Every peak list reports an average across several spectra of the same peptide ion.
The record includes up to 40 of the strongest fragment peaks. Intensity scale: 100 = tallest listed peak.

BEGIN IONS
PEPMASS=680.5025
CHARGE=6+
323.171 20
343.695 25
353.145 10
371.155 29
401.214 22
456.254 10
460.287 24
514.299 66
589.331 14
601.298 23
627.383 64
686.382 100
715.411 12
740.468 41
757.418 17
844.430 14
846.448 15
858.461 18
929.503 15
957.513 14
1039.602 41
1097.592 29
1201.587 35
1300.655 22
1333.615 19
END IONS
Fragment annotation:
460.287 y4
589.331 y5
686.382 y6
343.695 y6++
757.418 y7
858.461 y8
929.503 y9
1097.592 y11
1333.615 b12
456.254 y9-H2O++
371.155 PASD internal
Possible identities:
1. YVIGHLC[+57.0215]SSSTQPASDIYEDEGILMITPAATAPELTAR: about even

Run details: Sample species: Escherichia coli. Precursor fragmentation: HCD.